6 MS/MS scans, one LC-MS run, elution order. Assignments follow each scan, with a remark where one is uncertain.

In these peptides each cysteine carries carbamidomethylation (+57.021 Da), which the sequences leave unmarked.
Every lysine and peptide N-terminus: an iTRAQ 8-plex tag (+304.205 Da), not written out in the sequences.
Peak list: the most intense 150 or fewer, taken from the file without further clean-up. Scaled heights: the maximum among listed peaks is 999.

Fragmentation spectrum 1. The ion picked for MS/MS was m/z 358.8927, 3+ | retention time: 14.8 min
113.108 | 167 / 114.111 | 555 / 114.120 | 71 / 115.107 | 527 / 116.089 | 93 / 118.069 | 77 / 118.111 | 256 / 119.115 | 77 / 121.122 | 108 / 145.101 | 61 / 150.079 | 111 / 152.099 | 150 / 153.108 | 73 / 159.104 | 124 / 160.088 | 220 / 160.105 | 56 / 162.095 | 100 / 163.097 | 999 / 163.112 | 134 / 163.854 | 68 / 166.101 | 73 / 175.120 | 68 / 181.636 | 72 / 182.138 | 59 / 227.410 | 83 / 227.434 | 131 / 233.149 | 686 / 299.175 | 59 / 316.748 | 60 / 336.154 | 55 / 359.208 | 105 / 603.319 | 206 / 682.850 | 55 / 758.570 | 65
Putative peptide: unknown
Observed mass: 1073.656 Da

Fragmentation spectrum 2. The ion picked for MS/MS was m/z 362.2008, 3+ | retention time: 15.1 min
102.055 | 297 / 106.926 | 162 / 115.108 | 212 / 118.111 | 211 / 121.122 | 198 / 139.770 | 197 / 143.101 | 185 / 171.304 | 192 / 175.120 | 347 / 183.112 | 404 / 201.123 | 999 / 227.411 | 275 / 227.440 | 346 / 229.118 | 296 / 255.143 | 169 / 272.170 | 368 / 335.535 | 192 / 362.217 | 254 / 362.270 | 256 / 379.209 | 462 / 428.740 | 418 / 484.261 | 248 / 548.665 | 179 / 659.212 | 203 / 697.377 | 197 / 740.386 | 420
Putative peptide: no reliable match
Observed mass: 1083.581 Da

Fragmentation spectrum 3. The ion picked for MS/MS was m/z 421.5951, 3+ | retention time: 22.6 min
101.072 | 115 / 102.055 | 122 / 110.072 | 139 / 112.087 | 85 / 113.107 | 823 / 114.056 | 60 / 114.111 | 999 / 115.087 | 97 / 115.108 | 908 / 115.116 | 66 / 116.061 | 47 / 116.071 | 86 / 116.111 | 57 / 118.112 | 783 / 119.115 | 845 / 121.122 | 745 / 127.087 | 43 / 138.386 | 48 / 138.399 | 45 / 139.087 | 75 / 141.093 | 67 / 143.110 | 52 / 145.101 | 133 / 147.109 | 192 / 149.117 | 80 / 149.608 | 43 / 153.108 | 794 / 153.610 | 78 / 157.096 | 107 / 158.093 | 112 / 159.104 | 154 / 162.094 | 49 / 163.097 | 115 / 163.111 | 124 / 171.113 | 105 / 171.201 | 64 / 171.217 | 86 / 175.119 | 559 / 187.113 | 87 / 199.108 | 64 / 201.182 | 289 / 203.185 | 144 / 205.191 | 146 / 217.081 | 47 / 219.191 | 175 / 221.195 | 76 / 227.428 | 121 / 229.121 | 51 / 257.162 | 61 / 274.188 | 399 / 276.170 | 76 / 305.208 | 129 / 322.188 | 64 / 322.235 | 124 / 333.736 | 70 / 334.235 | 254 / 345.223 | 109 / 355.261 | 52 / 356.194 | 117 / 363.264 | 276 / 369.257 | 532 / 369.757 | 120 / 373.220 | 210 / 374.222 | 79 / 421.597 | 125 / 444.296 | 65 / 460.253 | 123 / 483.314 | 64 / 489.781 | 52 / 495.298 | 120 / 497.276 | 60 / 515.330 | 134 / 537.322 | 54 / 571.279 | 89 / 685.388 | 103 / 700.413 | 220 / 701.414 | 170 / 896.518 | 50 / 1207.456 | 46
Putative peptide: unknown
Observed mass: 1261.763 Da

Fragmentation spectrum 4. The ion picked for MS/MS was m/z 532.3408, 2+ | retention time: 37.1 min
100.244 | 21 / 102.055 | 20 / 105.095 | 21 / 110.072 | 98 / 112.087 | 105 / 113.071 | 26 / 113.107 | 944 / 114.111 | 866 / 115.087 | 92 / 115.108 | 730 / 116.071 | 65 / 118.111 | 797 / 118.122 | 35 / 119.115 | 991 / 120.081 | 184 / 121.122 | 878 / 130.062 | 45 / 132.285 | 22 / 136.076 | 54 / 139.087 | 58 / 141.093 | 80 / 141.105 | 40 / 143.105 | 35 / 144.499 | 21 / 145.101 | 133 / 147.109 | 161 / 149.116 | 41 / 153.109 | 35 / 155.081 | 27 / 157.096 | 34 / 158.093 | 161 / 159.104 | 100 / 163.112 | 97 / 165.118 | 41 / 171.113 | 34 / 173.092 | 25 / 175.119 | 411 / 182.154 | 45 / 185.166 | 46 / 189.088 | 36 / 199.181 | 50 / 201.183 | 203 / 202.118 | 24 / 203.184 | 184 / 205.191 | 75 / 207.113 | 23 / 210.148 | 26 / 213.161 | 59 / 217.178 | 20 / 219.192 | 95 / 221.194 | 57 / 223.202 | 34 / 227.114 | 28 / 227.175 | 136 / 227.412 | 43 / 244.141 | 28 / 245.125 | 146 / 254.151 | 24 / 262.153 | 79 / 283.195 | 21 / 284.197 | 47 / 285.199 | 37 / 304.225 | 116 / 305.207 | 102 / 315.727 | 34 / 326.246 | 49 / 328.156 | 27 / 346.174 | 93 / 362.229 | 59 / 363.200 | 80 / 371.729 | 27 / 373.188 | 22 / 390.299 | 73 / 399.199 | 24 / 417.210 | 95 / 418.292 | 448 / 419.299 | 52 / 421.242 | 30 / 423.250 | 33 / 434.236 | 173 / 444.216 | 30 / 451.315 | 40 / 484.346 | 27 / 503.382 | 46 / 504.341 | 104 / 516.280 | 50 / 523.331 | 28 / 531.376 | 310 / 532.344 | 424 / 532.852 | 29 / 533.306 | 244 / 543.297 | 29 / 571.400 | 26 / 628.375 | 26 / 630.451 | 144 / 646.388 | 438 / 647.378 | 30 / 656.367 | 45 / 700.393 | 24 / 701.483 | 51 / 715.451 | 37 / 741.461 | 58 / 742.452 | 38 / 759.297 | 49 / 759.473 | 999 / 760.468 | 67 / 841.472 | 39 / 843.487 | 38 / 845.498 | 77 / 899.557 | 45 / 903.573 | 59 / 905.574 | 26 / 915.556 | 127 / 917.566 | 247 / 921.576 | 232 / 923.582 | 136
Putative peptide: LLVATSR
Assignment confidence: low
Other possibilities: none found
Observed mass: 1062.667 Da
Peak assignments:
R-NH3 immonium	112.09
reporter ion	113.11
reporter ion	114.11
reporter ion	115.11
reporter ion	118.11
reporter ion	118.12
reporter ion	119.12
reporter ion	121.12
y1-NH3	158.09
y1	175.12
y2-H2O	244.14
y2-NH3	245.13
y2	262.15
internal LVA	284.20
y3-NH3	346.17
y3	363.20
a1	390.30
y4-NH3	417.21
b1	418.29
b1 M+1	419.30
y4	434.24
a2	503.38
y5-NH3	516.28
p-H2O^2	523.33
p^2	532.34
y6-H2O	628.38
b3	630.45
y6	646.39
b4	701.48

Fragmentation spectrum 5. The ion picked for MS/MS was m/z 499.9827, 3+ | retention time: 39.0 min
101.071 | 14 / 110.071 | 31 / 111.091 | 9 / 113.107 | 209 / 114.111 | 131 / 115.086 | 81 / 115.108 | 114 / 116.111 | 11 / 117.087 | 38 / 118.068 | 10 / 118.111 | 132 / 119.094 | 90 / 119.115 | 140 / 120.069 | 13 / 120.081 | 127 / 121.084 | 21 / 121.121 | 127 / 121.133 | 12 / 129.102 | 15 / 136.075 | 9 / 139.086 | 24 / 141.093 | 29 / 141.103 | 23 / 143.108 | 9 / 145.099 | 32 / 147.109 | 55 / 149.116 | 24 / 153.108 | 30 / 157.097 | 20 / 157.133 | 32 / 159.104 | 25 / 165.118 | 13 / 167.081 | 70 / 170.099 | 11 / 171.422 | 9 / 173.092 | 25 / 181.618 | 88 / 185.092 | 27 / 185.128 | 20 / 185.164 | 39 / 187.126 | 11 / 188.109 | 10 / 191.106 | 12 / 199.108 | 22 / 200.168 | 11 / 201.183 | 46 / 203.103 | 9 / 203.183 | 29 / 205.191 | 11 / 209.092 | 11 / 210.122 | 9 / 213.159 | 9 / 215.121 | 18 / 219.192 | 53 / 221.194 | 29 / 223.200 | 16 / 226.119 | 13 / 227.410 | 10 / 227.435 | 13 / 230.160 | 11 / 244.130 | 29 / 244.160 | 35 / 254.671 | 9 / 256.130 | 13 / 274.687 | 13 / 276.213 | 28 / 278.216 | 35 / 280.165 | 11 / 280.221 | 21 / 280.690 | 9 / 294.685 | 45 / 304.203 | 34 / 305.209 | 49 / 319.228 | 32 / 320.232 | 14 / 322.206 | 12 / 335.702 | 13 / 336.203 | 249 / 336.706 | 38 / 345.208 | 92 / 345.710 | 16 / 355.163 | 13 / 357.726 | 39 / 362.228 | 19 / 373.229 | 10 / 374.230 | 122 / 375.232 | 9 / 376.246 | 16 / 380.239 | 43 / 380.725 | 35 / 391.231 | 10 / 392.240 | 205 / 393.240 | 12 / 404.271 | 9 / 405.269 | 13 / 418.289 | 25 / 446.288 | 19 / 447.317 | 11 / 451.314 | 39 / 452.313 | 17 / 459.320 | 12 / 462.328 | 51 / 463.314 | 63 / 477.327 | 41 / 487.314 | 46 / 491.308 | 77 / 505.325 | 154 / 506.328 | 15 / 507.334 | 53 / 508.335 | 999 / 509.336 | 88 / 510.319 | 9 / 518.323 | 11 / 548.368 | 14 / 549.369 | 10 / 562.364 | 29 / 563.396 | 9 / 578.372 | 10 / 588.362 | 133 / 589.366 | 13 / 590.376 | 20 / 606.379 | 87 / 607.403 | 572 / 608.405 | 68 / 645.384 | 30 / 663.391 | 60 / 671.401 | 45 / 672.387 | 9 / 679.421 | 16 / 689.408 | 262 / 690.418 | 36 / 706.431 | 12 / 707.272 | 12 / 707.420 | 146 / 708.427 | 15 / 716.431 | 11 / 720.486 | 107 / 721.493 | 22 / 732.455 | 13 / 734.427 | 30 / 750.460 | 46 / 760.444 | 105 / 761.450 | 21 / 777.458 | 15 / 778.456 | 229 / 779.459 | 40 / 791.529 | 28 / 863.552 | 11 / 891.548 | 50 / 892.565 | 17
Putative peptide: no confident match
Observed mass: 1496.926 Da

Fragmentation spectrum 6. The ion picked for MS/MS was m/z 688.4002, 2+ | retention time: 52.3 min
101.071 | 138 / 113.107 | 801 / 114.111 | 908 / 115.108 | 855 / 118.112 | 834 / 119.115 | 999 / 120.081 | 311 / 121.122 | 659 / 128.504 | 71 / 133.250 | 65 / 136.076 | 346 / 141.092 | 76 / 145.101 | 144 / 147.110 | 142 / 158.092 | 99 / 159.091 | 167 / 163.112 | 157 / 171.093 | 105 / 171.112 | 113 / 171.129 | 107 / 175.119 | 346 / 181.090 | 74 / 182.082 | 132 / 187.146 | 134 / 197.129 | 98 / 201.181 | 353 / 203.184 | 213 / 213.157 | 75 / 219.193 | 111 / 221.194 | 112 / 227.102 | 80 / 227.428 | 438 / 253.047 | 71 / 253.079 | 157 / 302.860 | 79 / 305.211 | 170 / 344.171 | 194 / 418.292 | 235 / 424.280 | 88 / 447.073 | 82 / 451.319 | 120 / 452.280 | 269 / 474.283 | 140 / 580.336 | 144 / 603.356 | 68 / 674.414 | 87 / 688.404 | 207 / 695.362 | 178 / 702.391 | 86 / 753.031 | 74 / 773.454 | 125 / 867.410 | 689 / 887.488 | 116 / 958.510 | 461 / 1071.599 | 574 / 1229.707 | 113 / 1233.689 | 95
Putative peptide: LANAVELWR
Assignment confidence: moderate
Other possibilities: none found
Observed mass: 1374.786 Da
Peak assignments:
reporter ion	113.11
reporter ion	114.11
reporter ion	115.11
reporter ion	118.11
reporter ion	119.12
reporter ion	121.12
y1-NH3	158.09
W immonium	159.09
y1	175.12
tag ion	305.21
y2-NH3	344.17
b1	418.29
y3	474.28
b4	674.41
p^2	688.40
y5	702.39
y8	958.51

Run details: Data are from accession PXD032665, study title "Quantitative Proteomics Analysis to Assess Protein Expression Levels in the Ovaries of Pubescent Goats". The material is from Capra hircus. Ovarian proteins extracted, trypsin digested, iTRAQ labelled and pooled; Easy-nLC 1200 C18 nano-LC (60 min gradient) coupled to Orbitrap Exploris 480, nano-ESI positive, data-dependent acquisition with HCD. Conditions of this sample: strain: Anhui white goat; material: ovary; itraq mix: prepubertal and pubertal ovaries. Digestion was done with trypsin.